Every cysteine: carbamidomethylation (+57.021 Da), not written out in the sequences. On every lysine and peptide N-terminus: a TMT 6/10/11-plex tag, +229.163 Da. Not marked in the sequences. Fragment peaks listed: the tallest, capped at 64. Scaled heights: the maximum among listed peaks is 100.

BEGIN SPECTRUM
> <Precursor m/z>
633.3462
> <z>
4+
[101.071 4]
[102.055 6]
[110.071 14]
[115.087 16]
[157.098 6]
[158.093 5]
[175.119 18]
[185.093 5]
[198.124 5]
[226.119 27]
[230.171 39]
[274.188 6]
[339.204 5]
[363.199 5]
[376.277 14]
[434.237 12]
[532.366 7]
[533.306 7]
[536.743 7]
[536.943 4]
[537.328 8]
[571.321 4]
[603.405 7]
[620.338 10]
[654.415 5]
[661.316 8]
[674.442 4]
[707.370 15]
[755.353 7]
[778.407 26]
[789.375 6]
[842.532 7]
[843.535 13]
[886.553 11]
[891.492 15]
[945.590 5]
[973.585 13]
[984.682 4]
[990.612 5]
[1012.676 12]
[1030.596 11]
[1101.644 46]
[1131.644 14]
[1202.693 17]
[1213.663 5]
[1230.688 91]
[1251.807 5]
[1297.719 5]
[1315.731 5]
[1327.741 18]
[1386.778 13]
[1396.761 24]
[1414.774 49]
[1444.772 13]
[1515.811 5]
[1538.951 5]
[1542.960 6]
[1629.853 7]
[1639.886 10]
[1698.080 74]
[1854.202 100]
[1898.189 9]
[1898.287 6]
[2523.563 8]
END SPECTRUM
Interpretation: KANNSQEPSPQLASSVASTR
Chance of being right: 0.99
Theoretical neutral mass: 2529.3553 Da
Mass error: +0.2 ppm
Share of listed intensity explained: 54%
Protein: PDZ and LIM domain protein 5 (PDLIM5, Q96HC4)
Residues the ladder does not order: K1-N4, P10-Q11, S18-T19
Marked peaks: 101.071 (immonium Q) | 102.055 (immonium E) | 157.098 (PS-28 internal) | 158.093 (y1-17) | 175.119 (y1) | 185.093 (PS internal) | 198.124 (PQ-28 internal) | 226.119 (PQ internal) | 230.171 (cleaved tag) | 339.204 (PQL internal) | 363.199 (y3) | 434.237 (y4) | 533.306 (y5) | 620.338 (y6) | 707.370 (y7) | 778.407 (y8) | 886.553 (b4) | 891.492 (y9) | 945.590 (a5) | 973.585 (b5) | 1101.644 (b6) | 1202.693 (a7) | 1213.663 (b7-17) | 1230.688 (b7) | 1327.741 (b8) | 1386.778 (a9) | 1396.761 (b9-18) | 1414.774 (b9) | 1639.886 (b11)

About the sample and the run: The material is from Homo sapiens. Recorded for this sample: strain: iPSC line with NKX2-1 GFP and SFTPC tdTomato reporters; material: iPSC-derived alveolar epithelial type 2 cells; genotype: doxycycline-inducible KRAS G12D in AAVS1; extract: whole proteome; tmt mix: doxycycline vs vehicle. The sample was digested using trypsin. Spectra from Q Exactive HF-X. The software merged each recognised isotope cluster into one peak at charge 1.